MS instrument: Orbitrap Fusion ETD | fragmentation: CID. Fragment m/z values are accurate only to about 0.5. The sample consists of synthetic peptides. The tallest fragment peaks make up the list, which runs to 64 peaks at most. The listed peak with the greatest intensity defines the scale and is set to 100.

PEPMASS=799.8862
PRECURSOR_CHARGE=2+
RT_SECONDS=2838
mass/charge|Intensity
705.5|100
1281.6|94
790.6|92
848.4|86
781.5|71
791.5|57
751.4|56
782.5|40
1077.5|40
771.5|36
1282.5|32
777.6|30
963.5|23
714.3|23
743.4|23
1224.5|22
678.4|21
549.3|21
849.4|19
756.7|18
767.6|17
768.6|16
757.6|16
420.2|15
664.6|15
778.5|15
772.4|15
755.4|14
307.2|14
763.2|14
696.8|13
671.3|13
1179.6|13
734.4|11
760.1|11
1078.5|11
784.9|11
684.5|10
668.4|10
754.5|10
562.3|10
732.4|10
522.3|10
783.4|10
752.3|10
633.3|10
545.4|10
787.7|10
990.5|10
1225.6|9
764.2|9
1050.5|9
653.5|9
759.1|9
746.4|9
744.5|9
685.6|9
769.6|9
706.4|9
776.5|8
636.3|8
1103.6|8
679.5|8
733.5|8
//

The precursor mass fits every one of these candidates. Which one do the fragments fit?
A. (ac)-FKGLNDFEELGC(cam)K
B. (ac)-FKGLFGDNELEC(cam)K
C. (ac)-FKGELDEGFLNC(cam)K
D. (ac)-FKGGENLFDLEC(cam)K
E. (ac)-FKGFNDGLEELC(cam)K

Pick E, (ac)-FKGFNDGLEELC(cam)K.

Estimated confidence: good
Labelled peaks: 307.2 [y2], 420.2 [y3], 549.3 [y4], 678.4 [y5], 848.4 [y7], 963.5 [y8], 1077.5 [y9], 1224.5 [y10], 1281.6 [y11], 705.5 [y12^2], 522.3 [b4], 636.3 [b5], 751.4 [b6], 1050.5 [b9], 1179.6 [b10], 790.6 [prec-H2O^2], 679.5 [y5 isotope], 752.3 [b6 isotope], 849.4 [y7 isotope], 1078.5 [y9 isotope], 1225.6 [y10 isotope], 1282.5 [y11 isotope]